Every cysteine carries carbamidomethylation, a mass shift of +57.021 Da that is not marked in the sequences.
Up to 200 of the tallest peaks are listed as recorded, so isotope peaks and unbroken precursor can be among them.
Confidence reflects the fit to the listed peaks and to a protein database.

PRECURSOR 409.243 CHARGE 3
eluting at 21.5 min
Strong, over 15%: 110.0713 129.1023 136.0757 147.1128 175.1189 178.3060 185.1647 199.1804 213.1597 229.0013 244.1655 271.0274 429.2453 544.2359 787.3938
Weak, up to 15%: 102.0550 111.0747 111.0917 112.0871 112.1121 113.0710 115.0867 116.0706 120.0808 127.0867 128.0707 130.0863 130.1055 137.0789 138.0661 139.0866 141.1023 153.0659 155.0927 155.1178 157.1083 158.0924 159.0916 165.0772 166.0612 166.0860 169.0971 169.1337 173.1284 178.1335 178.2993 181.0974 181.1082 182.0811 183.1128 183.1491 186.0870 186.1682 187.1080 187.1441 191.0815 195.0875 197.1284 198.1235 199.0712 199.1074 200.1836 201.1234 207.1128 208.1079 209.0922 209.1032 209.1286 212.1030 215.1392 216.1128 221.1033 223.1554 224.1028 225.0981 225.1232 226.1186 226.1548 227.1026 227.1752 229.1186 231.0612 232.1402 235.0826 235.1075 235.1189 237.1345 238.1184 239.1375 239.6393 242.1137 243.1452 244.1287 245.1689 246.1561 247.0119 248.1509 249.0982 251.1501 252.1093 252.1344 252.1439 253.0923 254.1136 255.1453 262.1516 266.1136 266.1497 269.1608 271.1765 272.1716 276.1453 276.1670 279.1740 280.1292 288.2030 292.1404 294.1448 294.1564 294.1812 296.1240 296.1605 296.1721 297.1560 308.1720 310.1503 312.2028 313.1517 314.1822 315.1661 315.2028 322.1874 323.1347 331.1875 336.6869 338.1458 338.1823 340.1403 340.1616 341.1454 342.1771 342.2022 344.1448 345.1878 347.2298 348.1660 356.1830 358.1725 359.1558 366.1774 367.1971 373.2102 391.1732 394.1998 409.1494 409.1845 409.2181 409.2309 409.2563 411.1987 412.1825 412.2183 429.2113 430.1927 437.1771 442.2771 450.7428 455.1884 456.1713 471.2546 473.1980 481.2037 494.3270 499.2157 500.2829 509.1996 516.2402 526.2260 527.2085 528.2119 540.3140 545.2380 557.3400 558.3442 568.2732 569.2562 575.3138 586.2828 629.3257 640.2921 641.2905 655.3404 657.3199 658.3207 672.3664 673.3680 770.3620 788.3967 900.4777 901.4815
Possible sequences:
1) LVLIDDKNAPK (0.99)
PTMs: none | Bonds covered: 9 of 10 | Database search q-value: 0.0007 | Protein match: AAA+ ATPase domain-containing protein (O3P69_001447, A0AAW0V2K9) | Position in protein: 157-167 | Organism: Scylla paramamosain | Order taken from the database: L1-V2
Assignments: 129.1023 y1-18 | 130.0863 y1-17 | 130.1055 y1-18+i | 147.1128 y1 | 185.1647 a2 | 186.1682 a2+i | 213.1597 b2 | 226.1548 y2-18 | 244.1655 y2 | 245.1689 y2+i | 279.1740 y5^2 | 314.1822 int KNA | 315.2028 y3 | 336.6869 y6^2 | 342.2022 int LID | 344.1448 int IDD | 358.1725 int DKN | 359.1558 int DDK | 394.1998 y7^2 | 412.2183 y4-17 | 429.2113 int DKNA | 429.2453 y4 | 450.7428 y8^2 | 473.1980 int DDKN | 557.3400 y5 | 558.3442 y5+i | 655.3404 y6-17 | 672.3664 y6 | 673.3680 y6+i | 770.3620 y7-17 | 787.3938 y7 | 788.3967 y7+i | 900.4777 y8 | 901.4815 y8+i

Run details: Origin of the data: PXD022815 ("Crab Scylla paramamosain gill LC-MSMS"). The sample comes from Scylla paramamosain. The peptides result from digestion with trypsin. Instrument = Orbitrap Fusion Lumos; fragmentation = HCD.